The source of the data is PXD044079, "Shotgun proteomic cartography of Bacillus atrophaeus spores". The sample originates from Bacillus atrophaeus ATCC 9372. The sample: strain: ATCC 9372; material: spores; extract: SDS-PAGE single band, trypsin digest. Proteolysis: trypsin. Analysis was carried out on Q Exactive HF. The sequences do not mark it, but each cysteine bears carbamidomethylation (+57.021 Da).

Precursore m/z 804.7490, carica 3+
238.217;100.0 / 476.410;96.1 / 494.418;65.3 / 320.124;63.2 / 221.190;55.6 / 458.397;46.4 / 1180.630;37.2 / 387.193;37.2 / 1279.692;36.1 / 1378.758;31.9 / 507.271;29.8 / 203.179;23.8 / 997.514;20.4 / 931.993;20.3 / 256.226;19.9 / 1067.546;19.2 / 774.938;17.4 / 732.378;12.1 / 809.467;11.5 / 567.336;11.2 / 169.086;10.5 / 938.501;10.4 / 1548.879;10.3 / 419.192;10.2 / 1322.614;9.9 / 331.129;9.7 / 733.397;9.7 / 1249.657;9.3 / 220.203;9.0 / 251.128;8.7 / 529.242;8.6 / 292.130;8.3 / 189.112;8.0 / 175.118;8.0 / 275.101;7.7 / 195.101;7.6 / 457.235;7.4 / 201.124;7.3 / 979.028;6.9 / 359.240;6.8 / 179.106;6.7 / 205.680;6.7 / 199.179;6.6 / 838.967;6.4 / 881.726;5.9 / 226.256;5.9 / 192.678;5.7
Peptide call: DGFVMGEGAGIVVLEELEHALAR, probability 0.99
Mods: none
Formula: C106H170N28O34S
Calculated monoisotopic mass: 2411.2155 Da
Explained intensity: 34%
Backbone bonds with an ion: 14 of 22
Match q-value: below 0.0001
From protein: 3-oxoacyl-[acyl-carrier-protein] synthase 2 (BATR1942_03300, A0ABM5LV39)
Protein's organism: Bacillus atrophaeus
Precursor neutral mass: 2411.225 Da
Order not shown by the fragments: D1-F3, G6-E7, G8-A9, G10-I11, L17-E18, H19-A20, L21-A22
Matched peaks:
y(1): 175.118
y(3): 359.240
y(5): 567.336
y(7): 809.467
y(8): 938.501
y(9): 1067.546
y(10): 1180.630
y(11): 1279.692
y(12): 1378.758
y(14): 1548.879
y(14)²⁺: 774.938
y(16)²⁺: 838.967
y(18)²⁺: 931.993
y(19)²⁺: 997.514
b(3): 320.124
b(4): 419.192
a(3): 292.130